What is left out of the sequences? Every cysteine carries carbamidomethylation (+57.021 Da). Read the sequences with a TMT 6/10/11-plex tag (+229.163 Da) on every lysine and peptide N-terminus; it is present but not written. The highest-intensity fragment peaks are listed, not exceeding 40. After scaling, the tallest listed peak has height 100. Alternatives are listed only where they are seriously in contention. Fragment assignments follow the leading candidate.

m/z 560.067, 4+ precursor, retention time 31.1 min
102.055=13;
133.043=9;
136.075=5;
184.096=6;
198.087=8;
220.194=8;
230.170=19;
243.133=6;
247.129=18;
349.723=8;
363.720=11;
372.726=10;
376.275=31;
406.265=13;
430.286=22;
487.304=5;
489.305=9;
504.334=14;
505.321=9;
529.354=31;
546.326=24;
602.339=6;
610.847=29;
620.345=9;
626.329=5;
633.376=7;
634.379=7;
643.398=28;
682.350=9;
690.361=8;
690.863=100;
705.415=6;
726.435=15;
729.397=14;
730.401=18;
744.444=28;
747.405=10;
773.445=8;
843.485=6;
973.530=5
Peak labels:
376.275 → y1 +K
505.321 → y2 +E
620.345 → y3 +D
489.305 → y4^2 +K
546.326 → y5^2 +N
610.847 → y6^2 +E
690.863 → y7^2 +C
747.405 → y8^2 +L
430.286 → b2 +SI
529.354 → b3 +V
643.398 → b4 +N
744.444 → b5 +T
487.304 → y2-H2O
602.339 → y3-H2O
682.350 → y7-NH3^2
726.435 → b5-H2O
102.055 → immonium E
133.043 → immonium C(cam)
230.170 → tag ion
Sequences that fit:
* SIVNTLCENKDEK, probability 0.99
Calculated mass: 2236.2342 Da
Share of listed intensity explained: 68%
Bonds covered: 11 of 12
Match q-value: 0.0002
Measured neutral mass: 2236.239 Da

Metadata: The sample originates from Oceanidesulfovibrio marinus. The sample: run type: fraction series; strain: CS1; material: cells. The digesting enzyme was trypsin. Measured on Q Exactive Plus (HCD).